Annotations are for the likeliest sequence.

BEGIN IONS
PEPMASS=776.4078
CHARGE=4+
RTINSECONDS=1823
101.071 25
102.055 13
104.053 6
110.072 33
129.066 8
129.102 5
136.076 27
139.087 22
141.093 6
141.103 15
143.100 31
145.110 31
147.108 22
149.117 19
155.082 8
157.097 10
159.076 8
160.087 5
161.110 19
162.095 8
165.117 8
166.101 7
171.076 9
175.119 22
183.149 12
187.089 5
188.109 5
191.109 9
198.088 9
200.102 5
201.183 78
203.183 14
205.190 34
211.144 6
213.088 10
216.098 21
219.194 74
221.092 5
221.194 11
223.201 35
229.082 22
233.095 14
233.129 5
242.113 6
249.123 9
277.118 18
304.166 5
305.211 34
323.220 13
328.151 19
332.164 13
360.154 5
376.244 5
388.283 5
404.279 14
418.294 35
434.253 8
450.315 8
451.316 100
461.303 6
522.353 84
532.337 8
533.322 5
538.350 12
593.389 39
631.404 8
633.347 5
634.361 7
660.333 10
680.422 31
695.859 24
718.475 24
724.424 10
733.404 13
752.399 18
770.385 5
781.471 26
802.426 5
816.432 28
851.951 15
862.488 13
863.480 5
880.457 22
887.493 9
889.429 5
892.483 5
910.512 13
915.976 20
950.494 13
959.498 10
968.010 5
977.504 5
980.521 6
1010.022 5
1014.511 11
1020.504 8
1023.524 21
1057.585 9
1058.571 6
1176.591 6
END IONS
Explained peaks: Q immonium (101.071), E immonium (102.055), internal-GAS-H2O (198.088), internal-AGA (200.102), internal-GAS (216.098), tag ion (305.211), b1 (418.294), y1 (451.316), y2 (522.353), y3 (593.389), b3 (634.361), b9²⁺ (660.333), y4 (680.422), b10²⁺ (695.859), b11²⁺ (752.399), y5 (781.471), b12²⁺ (816.432), b13²⁺ (851.951), b5 (862.488), b14²⁺ (880.457), y15²⁺ (892.483), y6 (910.512), b15²⁺ (915.976), b16-H2O²⁺ (950.494), b16²⁺ (959.498), b6 (977.504), b17-H2O²⁺ (1014.511), b17²⁺ (1023.524), y7 (1057.585)
Match: [iTRAQ8plex]-LSELDDRADALQAGASQFETSAAK[iTRAQ8plex] [99%]
Error: -2.2 ppm; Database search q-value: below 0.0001; Precursor neutral mass: 3101.602 Da; Order not shown by the fragments: S2-E3, L4-D5, R7-D9

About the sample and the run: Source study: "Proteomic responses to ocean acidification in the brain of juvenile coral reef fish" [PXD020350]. Origin (species): Acanthochromis polyacanthus. Sample conditions: material: whole brain; time: juvenile, 5 weeks old; extract: protein, tryptic peptides, SCX fractionated; mixed channels: control and elevated CO2 (short-term, long-term, inter-generational) for sensitive and tolerant parental phenotypes. The proteins underwent trypsin digestion. MS used: Q Exactive HF.